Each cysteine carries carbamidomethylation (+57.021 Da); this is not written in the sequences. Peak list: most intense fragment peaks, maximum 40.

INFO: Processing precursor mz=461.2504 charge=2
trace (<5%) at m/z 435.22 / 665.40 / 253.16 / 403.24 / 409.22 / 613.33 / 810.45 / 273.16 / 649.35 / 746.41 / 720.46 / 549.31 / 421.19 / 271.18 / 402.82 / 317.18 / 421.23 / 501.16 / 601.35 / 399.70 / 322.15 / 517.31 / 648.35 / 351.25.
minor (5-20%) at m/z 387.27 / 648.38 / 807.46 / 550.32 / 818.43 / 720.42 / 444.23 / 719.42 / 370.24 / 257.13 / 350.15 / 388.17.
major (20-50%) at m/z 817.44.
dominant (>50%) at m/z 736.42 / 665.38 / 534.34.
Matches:
#1 NAAMFVLR	99%
Theoretical neutral mass: 920.4902 Da; Mass error: -4.3 ppm; Explained intensity: 67%; Bonds covered: 5 of 7; Protein: Ribosome hibernation promoting factor (hpf, A0A0H3CE34); Organism: Caulobacter vibrioides; Measured neutral mass: 920.486 Da; Cleavage: one end was not made by the enzyme; Residues the ladder does not order: V6-R8
Annotation: 257.13 [b3], 271.18 [y2-NH3], 370.24 [y3-NH3], 387.27 [y3], 388.17 [b4], 517.31 [y4-NH3], 534.34 [y4], 648.35 [y5-NH3], 665.38 [y5], 736.42 [y6], 807.46 [y7]

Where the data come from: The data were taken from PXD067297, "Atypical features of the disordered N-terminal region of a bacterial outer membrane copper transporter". The sample was obtained from Caulobacter vibrioides NA1000. The digestion used trypsin. Analysis was carried out on timsTOF Pro.